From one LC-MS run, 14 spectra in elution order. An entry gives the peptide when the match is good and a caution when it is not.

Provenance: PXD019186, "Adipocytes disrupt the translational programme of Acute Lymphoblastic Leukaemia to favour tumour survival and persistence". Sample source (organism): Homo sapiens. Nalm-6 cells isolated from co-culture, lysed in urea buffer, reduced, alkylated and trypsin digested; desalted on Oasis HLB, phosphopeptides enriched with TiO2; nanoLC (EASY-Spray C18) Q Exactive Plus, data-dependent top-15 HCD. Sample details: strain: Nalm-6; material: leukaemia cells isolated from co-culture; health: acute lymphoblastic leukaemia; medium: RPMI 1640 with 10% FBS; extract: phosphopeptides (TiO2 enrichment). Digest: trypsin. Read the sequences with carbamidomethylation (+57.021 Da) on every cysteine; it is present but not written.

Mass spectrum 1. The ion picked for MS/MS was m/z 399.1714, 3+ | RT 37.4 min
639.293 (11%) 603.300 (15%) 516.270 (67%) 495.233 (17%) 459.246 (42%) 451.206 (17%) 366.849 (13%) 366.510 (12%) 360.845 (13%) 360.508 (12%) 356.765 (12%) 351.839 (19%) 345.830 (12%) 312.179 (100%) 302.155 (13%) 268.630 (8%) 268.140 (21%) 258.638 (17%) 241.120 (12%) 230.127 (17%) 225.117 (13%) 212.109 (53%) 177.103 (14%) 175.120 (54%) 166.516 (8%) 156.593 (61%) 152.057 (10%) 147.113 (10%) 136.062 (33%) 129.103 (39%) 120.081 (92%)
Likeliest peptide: (pyro)-QRTS(ph)GSGFHR
Est. probability: 0.55
Other candidates: (pyro)-QRT(ph)SGSGFHR (0.45)
Fragment assignments for the leading candidate: 120.081 imm(F), 156.593 y2 2+, 175.120 y1, 230.127 y3 2+, 258.638 y4 2+, 268.140 b2, 302.155 y5 2+, 312.179 y2, 366.510 prec-H3PO4 3+, 459.246 y3, 495.233 b5-H3PO4, 516.270 y4, 603.300 y5, 639.293 b7-H3PO4

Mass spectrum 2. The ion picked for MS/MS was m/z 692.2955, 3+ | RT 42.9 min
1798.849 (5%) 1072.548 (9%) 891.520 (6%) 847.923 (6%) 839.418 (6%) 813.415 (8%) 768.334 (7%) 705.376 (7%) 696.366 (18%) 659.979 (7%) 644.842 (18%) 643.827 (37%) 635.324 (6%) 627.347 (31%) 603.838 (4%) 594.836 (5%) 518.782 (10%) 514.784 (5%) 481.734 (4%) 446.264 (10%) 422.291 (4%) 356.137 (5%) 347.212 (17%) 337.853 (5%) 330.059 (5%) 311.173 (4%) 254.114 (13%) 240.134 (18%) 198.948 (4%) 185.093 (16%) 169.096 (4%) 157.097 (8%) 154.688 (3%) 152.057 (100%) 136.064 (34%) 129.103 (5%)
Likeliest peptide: SPS(ph)SESS(ph)PQHPTPPARPR
Est. probability: 0.60
Other candidates: SPS(ph)SES(ph)SPQHPTPPARPR (0.15); S(ph)PSSESS(ph)PQHPTPPARPR (0.05)
Fragment assignments for the leading candidate: 157.097 a2, 185.093 b2, 254.114 b3-H3PO4, 347.212 y6 2+, 446.264 y8 2+, 627.347 y11 2+, 705.376 y13-H3PO4 2+, 813.415 y15-H3PO4 2+, 891.520 y8

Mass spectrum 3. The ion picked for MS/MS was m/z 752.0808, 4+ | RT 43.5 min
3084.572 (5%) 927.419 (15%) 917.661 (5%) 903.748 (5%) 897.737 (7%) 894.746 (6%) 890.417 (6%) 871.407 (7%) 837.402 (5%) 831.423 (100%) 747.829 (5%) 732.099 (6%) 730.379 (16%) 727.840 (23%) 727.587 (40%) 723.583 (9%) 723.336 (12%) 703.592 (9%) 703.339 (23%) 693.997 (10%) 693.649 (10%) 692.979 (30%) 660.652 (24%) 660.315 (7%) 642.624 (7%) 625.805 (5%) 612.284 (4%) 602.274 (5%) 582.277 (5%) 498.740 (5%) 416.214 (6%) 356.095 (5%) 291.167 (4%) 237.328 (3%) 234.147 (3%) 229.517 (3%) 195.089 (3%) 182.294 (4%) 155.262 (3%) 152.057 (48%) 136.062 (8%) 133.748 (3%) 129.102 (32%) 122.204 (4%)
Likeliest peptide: KADTEGKS(ph)PSHSSSNRPFT(ph)PPTSTGGSK
Est. probability: 0.25
Other candidates: KADTEGKS(ph)PSHS(ph)SSNRPFTPPTSTGGSK (0.10); KADTEGKS(ph)PSHSS(ph)SNRPFTPPTSTGGSK (0.10); KADTEGKS(ph)PSHSSS(ph)NRPFTPPTSTGGSK (0.05)
Fragment assignments for the leading candidate: 129.102 y1-H2O, 234.147 y2, 291.167 y3, 416.214 b4, 602.274 b6, 727.587 prec-H3PO4 4+, 727.840 prec-H3PO4 4+ isotope, 730.379 b7, 747.829 prec-NH3 4+, 831.423 y9, 897.737 y25 3+

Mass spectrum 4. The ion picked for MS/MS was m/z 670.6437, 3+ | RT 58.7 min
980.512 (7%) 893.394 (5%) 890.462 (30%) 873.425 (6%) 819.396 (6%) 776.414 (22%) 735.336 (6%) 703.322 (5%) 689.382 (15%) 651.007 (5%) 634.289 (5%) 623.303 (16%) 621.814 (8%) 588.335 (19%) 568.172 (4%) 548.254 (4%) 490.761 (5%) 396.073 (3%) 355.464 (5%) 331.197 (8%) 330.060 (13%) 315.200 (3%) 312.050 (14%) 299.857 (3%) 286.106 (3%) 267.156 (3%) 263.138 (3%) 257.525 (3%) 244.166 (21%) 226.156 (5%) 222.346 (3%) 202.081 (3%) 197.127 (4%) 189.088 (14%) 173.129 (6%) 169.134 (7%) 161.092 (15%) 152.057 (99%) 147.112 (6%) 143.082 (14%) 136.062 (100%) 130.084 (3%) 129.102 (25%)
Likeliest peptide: STPSHGS(ph)VSSLNSTGSLSPK
Est. probability: 0.40
Other candidates: STPSHGSVS(ph)SLNSTGSLSPK (0.20); STPS(ph)HGSVSSLNSTGSLSPK (0.20); STPSHGSVSS(ph)LNSTGSLSPK (0.10)
Fragment assignments for the leading candidate: 129.102 y1-H2O, 130.084 y1-NH3, 147.112 y1, 161.092 a2, 189.088 b2, 226.156 y2-H2O, 244.166 y2, 331.197 y3, 588.335 y6, 689.382 y7, 735.336 b8-H3PO4, 776.414 y8, 873.425 y9-NH3, 890.462 y9

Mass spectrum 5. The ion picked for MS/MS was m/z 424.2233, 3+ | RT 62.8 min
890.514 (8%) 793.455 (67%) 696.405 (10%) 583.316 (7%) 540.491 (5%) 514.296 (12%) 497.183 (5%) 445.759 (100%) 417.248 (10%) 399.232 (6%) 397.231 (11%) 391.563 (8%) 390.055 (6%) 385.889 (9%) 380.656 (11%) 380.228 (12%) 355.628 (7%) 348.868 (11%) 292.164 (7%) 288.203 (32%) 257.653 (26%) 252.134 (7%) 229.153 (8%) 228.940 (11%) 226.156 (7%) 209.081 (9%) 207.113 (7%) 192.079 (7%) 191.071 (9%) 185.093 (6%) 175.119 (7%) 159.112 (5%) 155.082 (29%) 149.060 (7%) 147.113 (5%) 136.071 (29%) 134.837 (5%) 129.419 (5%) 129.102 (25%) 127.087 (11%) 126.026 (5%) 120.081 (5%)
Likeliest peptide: KPGPPLS(ph)PEIR
Est. probability: 0.99
Other candidates: -
Fragment assignments: 127.087 internal PG-CO, 155.082 internal PG, 175.119 y1, 226.156 b2, 252.134 internal PGP, 257.653 y4 2+, 288.203 y2, 292.164 y5-H3PO4 2+, 380.228 b4, 391.563 prec-H3PO4 3+, 397.231 y7-H3PO4 2+, 399.232 y3-H2O, 417.248 y3, 445.759 y8-H3PO4 2+, 514.296 y4, 583.316 y5-H3PO4, 696.405 y6-H3PO4, 793.455 y7-H3PO4, 890.514 y8-H3PO4

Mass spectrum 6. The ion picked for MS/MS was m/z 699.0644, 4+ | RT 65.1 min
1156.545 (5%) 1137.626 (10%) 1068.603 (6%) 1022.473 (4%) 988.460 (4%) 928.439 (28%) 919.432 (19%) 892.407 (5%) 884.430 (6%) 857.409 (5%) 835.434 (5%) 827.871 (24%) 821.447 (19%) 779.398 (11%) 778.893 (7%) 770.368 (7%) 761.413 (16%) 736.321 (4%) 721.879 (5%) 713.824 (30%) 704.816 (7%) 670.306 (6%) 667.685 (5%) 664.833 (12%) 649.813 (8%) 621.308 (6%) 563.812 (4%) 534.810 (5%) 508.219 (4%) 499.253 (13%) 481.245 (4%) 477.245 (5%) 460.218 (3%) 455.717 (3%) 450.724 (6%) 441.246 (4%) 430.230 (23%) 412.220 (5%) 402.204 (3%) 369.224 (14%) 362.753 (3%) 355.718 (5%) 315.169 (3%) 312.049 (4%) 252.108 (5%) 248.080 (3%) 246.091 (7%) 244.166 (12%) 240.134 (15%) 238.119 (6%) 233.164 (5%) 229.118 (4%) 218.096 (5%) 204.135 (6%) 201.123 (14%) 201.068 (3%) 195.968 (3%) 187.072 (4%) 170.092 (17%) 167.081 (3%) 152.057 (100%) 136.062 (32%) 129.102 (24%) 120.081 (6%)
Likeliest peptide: EKGPTTGEGALDLSDVHS(ph)PPKS(ph)PEGK
Est. probability: 0.98
Other candidates: -
Fragment assignments: 129.102 y1-H2O, 204.135 y2, 240.134 b2-H2O, 315.169 b3, 412.220 b4, 430.230 y4, 455.717 b10-H2O 2+, 460.218 y8 2+, 499.253 y5-H3PO4, 670.306 y12-H3PO4 2+, 713.824 y13-H3PO4 2+, 770.368 y14-H3PO4 2+, 821.447 y8-H3PO4, 827.871 y15-H3PO4 2+, 857.409 b9, 919.432 y8, 928.439 b10, 988.460 y9-H3PO4, 1156.545 b12

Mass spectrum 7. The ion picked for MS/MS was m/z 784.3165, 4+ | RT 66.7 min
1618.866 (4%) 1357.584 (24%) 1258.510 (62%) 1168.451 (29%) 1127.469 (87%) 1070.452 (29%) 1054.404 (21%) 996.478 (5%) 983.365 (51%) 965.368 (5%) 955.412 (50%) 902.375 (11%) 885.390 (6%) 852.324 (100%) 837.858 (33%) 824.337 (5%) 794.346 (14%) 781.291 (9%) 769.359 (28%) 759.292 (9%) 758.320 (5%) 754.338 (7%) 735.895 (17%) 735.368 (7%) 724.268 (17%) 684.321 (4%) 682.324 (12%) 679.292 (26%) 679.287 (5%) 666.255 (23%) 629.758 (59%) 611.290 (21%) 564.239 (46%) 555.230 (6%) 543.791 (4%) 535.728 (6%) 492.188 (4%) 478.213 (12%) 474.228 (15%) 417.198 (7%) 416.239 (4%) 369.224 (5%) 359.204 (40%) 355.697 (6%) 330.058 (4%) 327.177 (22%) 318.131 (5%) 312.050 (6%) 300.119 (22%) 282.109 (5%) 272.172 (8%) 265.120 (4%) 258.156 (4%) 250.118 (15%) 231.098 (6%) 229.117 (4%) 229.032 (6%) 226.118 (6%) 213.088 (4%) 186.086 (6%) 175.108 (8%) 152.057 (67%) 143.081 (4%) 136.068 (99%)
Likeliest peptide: RTS(ph)PSDGAMANYESTEVMGDGESAHDSPR
Est. probability: 0.95
Other candidates: -
Fragment assignments: 186.086 internal AN, 213.088 internal TE-H2O, 229.117 internal EV, 231.098 internal TE, 258.156 b2, 272.172 y2, 282.109 internal PSD-H2O, 300.119 internal PSD, 318.131 internal EST, 327.177 b3-H3PO4, 359.204 y3, 417.198 internal STEV, 474.228 y4, 478.213 y9 2+, 492.188 b9 2+, 535.728 y10 2+, 555.230 y11-H2O 2+, 564.239 y11 2+, 611.290 y5, 629.758 y12 2+, 666.255 b12 2+, 679.292 y13 2+, 682.324 y6, 724.268 b6, 754.338 b8-H3PO4, 769.359 y7, 781.291 b7, 794.346 y15 2+, 837.858 y16 2+, 852.324 b8, 885.390 b9-H3PO4, 902.375 y17 2+, 955.412 y9, 965.368 b9-H2O, 983.365 b9, 1054.404 b10, 1070.452 y10, 1127.469 y11, 1168.451 b11, 1258.510 y12, 1357.584 y13

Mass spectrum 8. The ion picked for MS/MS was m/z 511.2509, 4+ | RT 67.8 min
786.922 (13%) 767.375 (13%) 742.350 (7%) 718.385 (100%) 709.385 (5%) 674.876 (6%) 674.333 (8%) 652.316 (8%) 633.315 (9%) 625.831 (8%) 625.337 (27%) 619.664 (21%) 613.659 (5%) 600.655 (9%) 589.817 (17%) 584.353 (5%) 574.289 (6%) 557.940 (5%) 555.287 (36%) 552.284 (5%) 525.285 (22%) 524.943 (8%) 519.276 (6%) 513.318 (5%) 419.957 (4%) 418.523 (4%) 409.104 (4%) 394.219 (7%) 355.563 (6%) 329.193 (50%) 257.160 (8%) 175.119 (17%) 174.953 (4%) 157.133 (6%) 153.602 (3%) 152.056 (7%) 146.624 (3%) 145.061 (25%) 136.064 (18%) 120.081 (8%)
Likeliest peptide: SGGGLHSVAEGVRLS(ph)PEPGR
Est. probability: 0.99
Other candidates: -
Fragment assignments: 145.061 b2, 175.119 y1, 329.193 y3, 555.287 y5, 574.289 y10 2+, 589.817 y11-H3PO4 2+, 625.337 y12-H3PO4 2+, 633.315 y18 3+, 652.316 y19 3+, 674.333 y12 2+, 674.876 y13-H3PO4 2+, 718.385 y14-H3PO4 2+, 767.375 y14 2+, 786.922 y15-H3PO4 2+

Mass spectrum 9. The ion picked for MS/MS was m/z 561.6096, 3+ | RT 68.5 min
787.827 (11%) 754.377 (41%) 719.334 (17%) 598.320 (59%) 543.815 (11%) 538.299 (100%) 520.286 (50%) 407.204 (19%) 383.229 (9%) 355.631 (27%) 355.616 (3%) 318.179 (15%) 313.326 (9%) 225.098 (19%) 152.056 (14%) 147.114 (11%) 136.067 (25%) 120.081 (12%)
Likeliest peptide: HSLSIPPVSS(ph)PPEQK
Est. probability: 0.70
Other candidates: HSLSIPPVS(ph)SPPEQK (0.20)
Fragment assignments for the leading candidate: 147.114 y1, 225.098 b2, 318.179 b6 2+, 407.204 b4-H2O, 520.286 b5-H2O, 538.299 b5, 598.320 y5, 754.377 y7-H3PO4

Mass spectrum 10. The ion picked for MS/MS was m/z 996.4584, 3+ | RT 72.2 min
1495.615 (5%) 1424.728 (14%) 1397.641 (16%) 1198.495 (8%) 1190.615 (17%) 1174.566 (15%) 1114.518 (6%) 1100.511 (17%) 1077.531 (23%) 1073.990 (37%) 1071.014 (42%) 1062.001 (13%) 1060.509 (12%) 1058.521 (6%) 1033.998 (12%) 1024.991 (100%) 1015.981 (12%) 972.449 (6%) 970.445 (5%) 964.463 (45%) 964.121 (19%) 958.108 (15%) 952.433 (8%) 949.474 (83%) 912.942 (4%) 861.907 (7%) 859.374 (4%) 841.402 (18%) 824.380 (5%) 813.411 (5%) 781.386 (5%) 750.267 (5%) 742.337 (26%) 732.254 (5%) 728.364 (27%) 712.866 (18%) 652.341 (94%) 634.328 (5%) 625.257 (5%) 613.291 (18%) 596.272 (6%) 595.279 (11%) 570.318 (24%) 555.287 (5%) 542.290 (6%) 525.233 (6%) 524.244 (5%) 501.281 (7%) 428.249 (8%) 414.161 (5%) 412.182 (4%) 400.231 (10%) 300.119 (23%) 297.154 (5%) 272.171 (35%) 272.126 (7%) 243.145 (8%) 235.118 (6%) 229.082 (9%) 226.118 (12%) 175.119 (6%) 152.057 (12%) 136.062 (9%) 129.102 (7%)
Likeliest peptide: (ac)-ADANKAEVPGATGGDS(ph)PHLQPAEPPGEPR
Est. probability: 0.95
Other candidates: -
Fragment assignments: 175.119 y1, 226.118 internal QP, 229.082 b2, 235.118 internal PH, 243.145 internal NK, 272.126 a3, 272.171 y2, 297.154 internal QPA, 300.119 b3, 414.161 b4, 428.249 internal KAEV, 524.244 b5-H2O, 525.233 b5-NH3, 555.287 y5, 595.279 b6-H2O, 596.272 b6-NH3, 613.291 b6, 634.328 y6-H2O, 652.341 y6, 712.866 y13 2+, 742.337 b7, 781.386 y7, 813.411 a8, 824.380 b8-NH3, 841.402 b8, 861.907 y17-H3PO4 2+, 949.474 y9, 1024.991 y21-H3PO4 2+, 1060.509 y10-NH3, 1073.990 y21 2+, 1077.531 y10, 1114.518 y22-H2O 2+, 1174.566 y24-H3PO4 2+, 1190.615 y11, 1424.728 y13

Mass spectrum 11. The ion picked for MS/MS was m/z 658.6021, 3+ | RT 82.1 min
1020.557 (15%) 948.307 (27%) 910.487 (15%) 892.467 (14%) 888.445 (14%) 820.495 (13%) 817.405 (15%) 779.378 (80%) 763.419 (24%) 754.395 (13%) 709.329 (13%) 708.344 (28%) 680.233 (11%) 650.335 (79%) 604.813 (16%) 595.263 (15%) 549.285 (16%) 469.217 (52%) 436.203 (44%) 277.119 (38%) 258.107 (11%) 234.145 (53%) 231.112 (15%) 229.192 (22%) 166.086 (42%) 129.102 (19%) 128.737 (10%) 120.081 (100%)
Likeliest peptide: RDS(ph)QSS(ph)NEFLTISDSK
Est. probability: 0.50
Other candidates: RDS(ph)QS(ph)SNEFLTISDSK (0.30); RDSQS(ph)S(ph)NEFLTISDSK (0.05)
Fragment assignments for the leading candidate: 120.081 imm(F), 129.102 y1-H2O, 166.086 y3-H2O 2+, 234.145 y2, 277.119 internal EF, 436.203 y4, 469.217 b4-H3PO4, 549.285 y5, 650.335 y6, 763.419 y7, 910.487 y8

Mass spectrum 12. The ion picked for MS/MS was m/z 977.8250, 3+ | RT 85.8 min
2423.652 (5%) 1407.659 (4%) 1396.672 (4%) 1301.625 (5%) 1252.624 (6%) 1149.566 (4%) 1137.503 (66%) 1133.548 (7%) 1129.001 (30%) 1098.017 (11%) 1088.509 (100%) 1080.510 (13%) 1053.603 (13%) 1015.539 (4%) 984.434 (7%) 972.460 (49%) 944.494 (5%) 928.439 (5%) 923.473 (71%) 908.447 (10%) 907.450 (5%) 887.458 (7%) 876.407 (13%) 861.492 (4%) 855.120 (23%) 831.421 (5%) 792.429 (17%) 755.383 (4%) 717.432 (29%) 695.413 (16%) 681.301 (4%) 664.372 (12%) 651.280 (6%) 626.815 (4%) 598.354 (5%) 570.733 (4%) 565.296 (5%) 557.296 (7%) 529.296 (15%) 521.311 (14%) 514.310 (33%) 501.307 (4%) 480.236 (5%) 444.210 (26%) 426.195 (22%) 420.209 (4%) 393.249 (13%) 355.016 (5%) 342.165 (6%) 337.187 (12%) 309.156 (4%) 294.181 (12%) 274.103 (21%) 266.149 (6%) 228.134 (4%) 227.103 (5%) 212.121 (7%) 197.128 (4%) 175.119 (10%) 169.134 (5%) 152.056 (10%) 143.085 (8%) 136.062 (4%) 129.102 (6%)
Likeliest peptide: AAEPPVVQPVPPAALSGPSGEEGLS(ph)PGGKR
Est. probability: 0.90
Other candidates: -
Fragment assignments: 175.119 y1, 266.149 internal PPA, 274.103 internal SGE, 294.181 internal PPV, 337.187 internal PPAA, 393.249 internal PPVV, 514.310 y5, 521.311 internal PPVVQ, 565.296 b6, 626.815 y13-H3PO4 2+, 664.372 b7, 681.301 y6, 755.383 y16-H3PO4 2+, 792.429 b8, 887.458 y27 3+, 923.473 y20-H3PO4 2+, 972.460 y20 2+, 1252.624 y13-H3PO4, 1396.672 y15-H3PO4

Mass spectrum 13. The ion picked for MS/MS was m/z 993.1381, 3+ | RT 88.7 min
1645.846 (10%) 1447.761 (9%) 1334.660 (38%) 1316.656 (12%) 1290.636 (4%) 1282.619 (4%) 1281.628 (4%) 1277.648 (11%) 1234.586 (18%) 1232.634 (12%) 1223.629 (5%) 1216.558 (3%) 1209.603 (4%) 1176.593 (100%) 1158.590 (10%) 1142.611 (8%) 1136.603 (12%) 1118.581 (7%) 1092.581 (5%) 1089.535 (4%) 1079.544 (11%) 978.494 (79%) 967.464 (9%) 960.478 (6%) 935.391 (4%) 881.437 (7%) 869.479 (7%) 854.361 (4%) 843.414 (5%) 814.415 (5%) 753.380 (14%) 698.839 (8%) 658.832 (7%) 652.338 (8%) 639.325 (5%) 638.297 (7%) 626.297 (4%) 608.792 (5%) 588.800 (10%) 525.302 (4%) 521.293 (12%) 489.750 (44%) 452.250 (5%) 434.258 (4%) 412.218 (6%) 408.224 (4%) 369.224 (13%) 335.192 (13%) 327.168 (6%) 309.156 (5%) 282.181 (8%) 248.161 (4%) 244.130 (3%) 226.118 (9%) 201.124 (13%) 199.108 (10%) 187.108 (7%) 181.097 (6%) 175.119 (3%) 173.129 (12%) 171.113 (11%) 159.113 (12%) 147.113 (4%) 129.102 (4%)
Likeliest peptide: LSVGS(ph)VTSRPST(ph)PTLGTPTPQTMSVSTK
Est. probability: 0.40
Other candidates: LSVGS(ph)VTSRPS(ph)TPTLGTPTPQTMSVSTK (0.20); LSVGSVTS(ph)RPST(ph)PTLGTPTPQTMSVSTK (0.10); LSVGSVT(ph)SRPST(ph)PTLGTPTPQTMSVSTK (0.10)
Fragment assignments for the leading candidate: 129.102 y1-H2O, 147.113 y1, 159.113 internal SV-CO, 171.113 internal LG, 173.129 a2, 181.097 internal PT-H2O, 187.108 internal SV, 199.108 internal PT, 201.124 b2, 226.118 internal PQ, 244.130 internal SVG, 248.161 y2, 282.181 b3-H2O, 309.156 internal TPQ-H2O, 327.168 internal TPQ, 335.192 y3, 434.258 y4, 489.750 y9 2+, 521.293 y5, 525.302 b6-H3PO4, 588.800 y11 2+, 639.325 y12 2+, 652.338 y6, 658.832 y13-H2O 2+, 753.380 y7, 814.415 y16-H2O 2+, 869.479 b9-H3PO4, 881.437 y8, 960.478 prec-H3PO4 3+, 967.464 b9, 978.494 y9, 1079.544 y10, 1158.590 y11-H2O, 1176.593 y11, 1234.586 b12-H3PO4, 1277.648 y12, 1290.636 y25-H3PO4 2+, 1316.656 y13-H2O, 1334.660 y13, 1447.761 y14, 1645.846 y16

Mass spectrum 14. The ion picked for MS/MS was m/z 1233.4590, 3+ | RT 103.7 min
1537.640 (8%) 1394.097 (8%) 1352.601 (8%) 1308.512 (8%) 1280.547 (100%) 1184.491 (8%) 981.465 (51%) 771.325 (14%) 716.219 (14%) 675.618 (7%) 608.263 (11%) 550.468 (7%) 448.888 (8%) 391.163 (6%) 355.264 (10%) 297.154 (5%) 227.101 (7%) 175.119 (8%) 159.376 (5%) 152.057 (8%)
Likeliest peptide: (ac)-MEGDGS(ph)DPEPPDAGEDSKS(ph)ENGENAPIYCICR
Est. probability: 0.30
Other candidates: (ac)-MEGDGS(ph)DPEPPDAGEDS(ph)KSENGENAPIYCICR (0.25); (ac)-MEGDGSDPEPPDAGEDS(ph)KS(ph)ENGENAPIYCICR (0.05)
Fragment assignments for the leading candidate: 175.119 y1, 608.263 y4, 716.219 b7-H3PO4, 771.325 y5, 981.465 y7, 1352.601 y11, 1394.097 y25-H3PO4 2+